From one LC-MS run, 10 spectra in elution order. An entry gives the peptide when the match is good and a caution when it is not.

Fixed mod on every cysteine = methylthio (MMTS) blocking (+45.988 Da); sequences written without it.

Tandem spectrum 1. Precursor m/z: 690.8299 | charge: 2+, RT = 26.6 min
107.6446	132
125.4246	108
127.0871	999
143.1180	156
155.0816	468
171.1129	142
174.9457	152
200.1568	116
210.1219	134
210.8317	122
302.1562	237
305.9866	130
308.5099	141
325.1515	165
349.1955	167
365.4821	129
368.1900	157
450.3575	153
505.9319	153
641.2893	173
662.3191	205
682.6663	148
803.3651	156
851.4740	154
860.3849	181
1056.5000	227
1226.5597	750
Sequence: GPP(+15.99)GPVGANGSP(+15.99)GER
P(correct): 40%
Other contenders: none
Assigned peaks: a2 127.0871, b2 155.0816, b4 325.1515, y14++ 662.3191, y8 803.3651, y9 860.3849, y11 1056.5000

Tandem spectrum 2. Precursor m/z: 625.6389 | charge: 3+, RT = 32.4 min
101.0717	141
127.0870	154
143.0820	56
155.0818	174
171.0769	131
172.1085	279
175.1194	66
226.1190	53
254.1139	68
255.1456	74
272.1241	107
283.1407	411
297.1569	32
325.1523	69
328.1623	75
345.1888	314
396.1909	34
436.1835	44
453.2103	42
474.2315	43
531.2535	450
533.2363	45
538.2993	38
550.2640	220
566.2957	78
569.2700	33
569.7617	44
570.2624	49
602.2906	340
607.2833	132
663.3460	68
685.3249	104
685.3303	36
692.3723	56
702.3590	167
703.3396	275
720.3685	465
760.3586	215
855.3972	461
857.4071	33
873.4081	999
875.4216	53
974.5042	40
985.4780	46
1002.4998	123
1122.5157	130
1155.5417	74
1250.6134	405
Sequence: GPP(+15.99)GPQGLPGQP(+15.99)GTAGEP(+15.99)GR
P(correct): 70%
Other contenders: none
Assigned peaks: imm(Q) 101.0717, a2 127.0870, int(P(+15.99)G-CO) 143.0820, b2 155.0818, int(P(+15.99)G) 171.0769, y1 175.1194, int(PQ) 226.1190, int(P(+15.99)GT-H2O) 254.1139, int(P(+15.99)GT) 272.1241, int(GPQ) 283.1407, a4 297.1569, b4 325.1523, y3-NH3 328.1623, y3 345.1888, int(P(+15.99)GPQ) 396.1909, int(P(+15.99)GPQG) 453.2103, y4 474.2315, y5 531.2535, b6-NH3 533.2363, b6 550.2640, int(P(+15.99)GPQGL) 566.2957, y12-H2O++ 569.2700, y12-NH3++ 569.7617, y12-NH3++ isotope 570.2624, y6 602.2906, b7 607.2833, y7-H2O 685.3249, a8 692.3723, b8-H2O 702.3590, y7 703.3396, b8 720.3685, y8 760.3586, y9-H2O 855.3972, y9 873.4081, a11 974.5042, b11-NH3 985.4780, b11 1002.4998, y12 1155.5417, y13-H2O 1250.6134

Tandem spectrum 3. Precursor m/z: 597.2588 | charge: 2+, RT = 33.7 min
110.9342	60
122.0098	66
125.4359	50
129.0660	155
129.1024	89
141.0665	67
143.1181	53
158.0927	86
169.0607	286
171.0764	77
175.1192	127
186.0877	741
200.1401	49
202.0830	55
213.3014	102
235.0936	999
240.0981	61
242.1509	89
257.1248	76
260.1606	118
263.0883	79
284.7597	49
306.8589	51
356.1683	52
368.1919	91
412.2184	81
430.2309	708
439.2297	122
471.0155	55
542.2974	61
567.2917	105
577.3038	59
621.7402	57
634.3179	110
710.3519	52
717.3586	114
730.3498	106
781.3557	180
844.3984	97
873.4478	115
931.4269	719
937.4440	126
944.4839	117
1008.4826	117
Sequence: CLSNYQTYR
P(correct): 99%
Other contenders: none
Mods: only the fixed ones
Intensity explained: 37%
Cleavages seen: 6 of 8
Organism: Mus musculus
Termini: one end was not made by the enzyme
Order not shown by the fragments: C1-L2, T7-Y8
Assigned peaks: a1 122.0098, y1-NH3 158.0927, y1 175.1192, a2 235.0936, b2 263.0883, y3 439.2297, y4 567.2917, y5 730.3498, y6 844.3984, y7 931.4269

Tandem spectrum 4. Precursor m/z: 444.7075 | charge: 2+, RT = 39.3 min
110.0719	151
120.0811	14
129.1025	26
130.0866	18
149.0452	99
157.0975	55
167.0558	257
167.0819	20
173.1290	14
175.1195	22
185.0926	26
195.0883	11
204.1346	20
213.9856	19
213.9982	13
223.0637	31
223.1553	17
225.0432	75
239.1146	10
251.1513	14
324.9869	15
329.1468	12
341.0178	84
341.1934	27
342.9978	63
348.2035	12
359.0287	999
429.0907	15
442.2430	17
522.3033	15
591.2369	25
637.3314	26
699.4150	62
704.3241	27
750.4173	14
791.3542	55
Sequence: PSLCTHGK
P(correct): 98%
Other contenders: none
Mods: only the fixed ones
Intensity explained: 20%
Cleavages seen: 6 of 7
Organism: Mus musculus
Termini: one end was not made by the enzyme
Order not shown by the fragments: G7-K8
Assigned peaks: imm(H) 110.0719, y1-H2O 129.1025, y1-NH3 130.0866, a2 157.0975, b2-H2O 167.0819, b2 185.0926, y2 204.1346, y3 341.1934, y4 442.2430, y5 591.2369, y6 704.3241, y7 791.3542

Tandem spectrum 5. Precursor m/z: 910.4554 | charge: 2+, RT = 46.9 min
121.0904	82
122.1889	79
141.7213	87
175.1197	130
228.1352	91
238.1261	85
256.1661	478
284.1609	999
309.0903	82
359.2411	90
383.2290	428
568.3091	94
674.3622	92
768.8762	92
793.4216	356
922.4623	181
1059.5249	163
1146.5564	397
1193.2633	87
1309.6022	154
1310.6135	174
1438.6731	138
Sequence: (+27.99)-VGVVQYSHEGTFEAIR
P(correct): 90%
Other contenders: none
Mods: formylation on the N-terminus
Intensity explained: 75%
Cleavages seen: 8 of 15
Organism: Mus musculus
Order not shown by the fragments: V1-V3, Q5-Y6, G10-E13, A14-I15
Assigned peaks: y1 175.1197, int(VQ) 228.1352, a3 256.1661, b3 284.1609, y3 359.2411, b4 383.2290, y13++ 768.8762, y7 793.4216, y8 922.4623, y9 1059.5249, y10 1146.5564

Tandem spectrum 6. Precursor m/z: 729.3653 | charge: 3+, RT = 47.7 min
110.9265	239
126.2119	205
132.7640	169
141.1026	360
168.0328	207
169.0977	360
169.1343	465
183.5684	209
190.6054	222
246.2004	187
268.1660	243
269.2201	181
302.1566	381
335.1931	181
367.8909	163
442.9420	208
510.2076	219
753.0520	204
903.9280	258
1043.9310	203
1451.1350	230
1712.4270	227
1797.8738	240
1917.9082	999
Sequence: no confident match

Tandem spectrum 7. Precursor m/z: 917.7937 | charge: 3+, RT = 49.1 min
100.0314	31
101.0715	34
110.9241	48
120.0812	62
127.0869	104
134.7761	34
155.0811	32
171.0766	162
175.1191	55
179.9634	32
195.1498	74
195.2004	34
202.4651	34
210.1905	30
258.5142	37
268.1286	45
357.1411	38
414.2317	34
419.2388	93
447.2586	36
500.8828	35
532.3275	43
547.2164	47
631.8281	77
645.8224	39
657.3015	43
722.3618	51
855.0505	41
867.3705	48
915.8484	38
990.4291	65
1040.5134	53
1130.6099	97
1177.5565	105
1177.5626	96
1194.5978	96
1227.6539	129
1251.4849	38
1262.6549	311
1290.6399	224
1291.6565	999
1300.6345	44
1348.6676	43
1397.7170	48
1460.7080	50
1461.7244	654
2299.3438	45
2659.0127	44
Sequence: GPP(+15.99)GRP(+15.99)GLP(+15.99)GADGLP(+15.99)GPP(+15.99)GTM(+15.99)LMLPFR
P(correct): 20%
Other contenders: GP(+15.99)PGRP(+15.99)GLP(+15.99)GADGLP(+15.99)GPP(+15.99)GTM(+15.99)LMLPFR [5%]
Assigned peaks under the best match: imm(F) 120.0812, a2 127.0869, b2 155.0811, int(P(+15.99)G) 171.0766, y1 175.1191, b3 268.1286, int(P(+15.99)GAD) 357.1411, y3 419.2388, y4 532.3275, b14++ 645.8224, y13-H2O++ 722.3618, b13 1177.5626, y10 1194.5978, y11-CH4SO 1227.6539, b14 1290.6399, y11 1291.6565, y12 1348.6676, y13-CH4SO 1397.7170, b16 1460.7080, y13 1461.7244

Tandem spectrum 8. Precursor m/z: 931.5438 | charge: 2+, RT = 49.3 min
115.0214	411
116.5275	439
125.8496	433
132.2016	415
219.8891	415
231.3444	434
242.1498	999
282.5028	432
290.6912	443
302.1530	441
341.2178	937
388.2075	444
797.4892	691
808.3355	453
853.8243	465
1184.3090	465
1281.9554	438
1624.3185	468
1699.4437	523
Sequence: unknown

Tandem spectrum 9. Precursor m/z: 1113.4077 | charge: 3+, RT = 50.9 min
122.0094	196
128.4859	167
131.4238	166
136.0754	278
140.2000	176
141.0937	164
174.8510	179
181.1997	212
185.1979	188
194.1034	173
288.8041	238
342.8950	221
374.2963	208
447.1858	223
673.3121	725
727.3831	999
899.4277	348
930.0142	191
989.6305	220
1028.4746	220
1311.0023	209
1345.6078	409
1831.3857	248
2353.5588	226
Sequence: CTACEPGYTGQYCEQCAPGYEGDPNVQGGR selected as M+1
P(correct): 60%
Other contenders: none
Assigned peaks: a1 122.0094, imm(Y) 136.0754, int(EPGY) 447.1858, y13++ 673.3121, y7 727.3831, y9 899.4277, y10 1028.4746, y13 1345.6078

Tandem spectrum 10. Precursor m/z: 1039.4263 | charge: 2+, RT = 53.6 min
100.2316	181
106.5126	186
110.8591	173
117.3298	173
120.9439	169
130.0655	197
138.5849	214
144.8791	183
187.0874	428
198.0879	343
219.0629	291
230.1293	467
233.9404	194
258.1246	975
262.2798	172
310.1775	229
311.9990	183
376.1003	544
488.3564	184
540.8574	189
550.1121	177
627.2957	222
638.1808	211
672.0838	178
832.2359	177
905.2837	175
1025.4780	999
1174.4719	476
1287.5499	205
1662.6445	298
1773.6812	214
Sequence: AWGTPCELCPSVN(+0.98)TSEYK
P(correct): 85%
Other contenders: none
Mods: deamidation on N13
Intensity explained: 51%
Cleavages seen: 7 of 17
Organism: Mus musculus
Order not shown by the fragments: A1-W2, G3-T4, P5-E7, P10-N13, T14-E16, Y17-K18
Assigned peaks: a2 230.1293, b2 258.1246, y2 310.1775, int(PCE) 376.1003, y5 627.2957, int(PCELC) 638.1808, y9 1025.4780, y10 1174.4719, y11 1287.5499, y14 1662.6445

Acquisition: Biological source: Mus musculus. Sample conditions: strain: C57BL/6; material: pancreas; health: normal; extract: extracellular matrix proteins. Proteolysis: trypsin. Spectra were acquired on Q Exactive HF-X.